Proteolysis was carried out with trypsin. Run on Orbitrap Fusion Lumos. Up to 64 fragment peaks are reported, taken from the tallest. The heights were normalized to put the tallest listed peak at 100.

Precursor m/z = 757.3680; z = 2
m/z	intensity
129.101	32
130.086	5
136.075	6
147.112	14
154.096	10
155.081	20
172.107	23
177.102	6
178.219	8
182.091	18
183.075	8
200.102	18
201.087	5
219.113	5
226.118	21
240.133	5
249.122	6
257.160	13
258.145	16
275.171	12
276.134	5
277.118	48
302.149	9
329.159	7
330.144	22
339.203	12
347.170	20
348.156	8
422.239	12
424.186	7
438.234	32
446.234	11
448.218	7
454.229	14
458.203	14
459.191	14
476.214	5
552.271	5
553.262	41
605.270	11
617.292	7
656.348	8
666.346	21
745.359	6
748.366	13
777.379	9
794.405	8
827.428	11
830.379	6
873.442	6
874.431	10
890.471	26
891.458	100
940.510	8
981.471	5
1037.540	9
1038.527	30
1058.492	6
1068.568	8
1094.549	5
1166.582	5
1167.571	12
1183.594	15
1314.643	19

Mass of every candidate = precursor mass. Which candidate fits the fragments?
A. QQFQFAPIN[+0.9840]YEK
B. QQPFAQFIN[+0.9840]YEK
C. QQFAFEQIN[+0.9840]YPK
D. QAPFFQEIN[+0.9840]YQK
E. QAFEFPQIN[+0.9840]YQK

E, that is, QAFEFPQIN[+0.9840]YQK. Compare the matched b and y ions: 1 for A, 1 for B, 1 for C, 7 for D and 14 for E.

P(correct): 0.99
Assignments: 129.101 [y1-H2O], 130.086 [y1-NH3], 136.075 [imm. Y], 147.112 [y1], 172.107 [a2], 182.091 [b2-H2O], 183.075 [b2-NH3], 200.102 [b2], 219.113 [internal AF], 226.118 [internal PQ], 249.122 [internal FE-CO], 257.160 [y2-H2O], 258.145 [y2-NH3], 275.171 [y2], 277.118 [internal FE], 329.159 [b3-H2O], 330.144 [b3-NH3], 339.203 [internal PQI], 347.170 [b3], 348.156 [internal AFE], 424.186 [internal FEF], 438.234 [y3], 446.234 [y7²⁺], 448.218 [a4], 454.229 [internal PQIN[+0.9840]], 458.203 [b4-H2O], 459.191 [b4-NH3], 476.214 [b4], 553.262 [y4], 605.270 [b5-H2O], 617.292 [internal PQIN[+0.9840]Y], 666.346 [y5], 748.366 [parent-H2O²⁺], 777.379 [y6-NH3], 794.405 [y6], 830.379 [b7-H2O], 874.431 [y7-NH3], 891.458 [y7], 1038.527 [y8], 1058.492 [b9-H2O], 1167.571 [y9], 1314.643 [y10]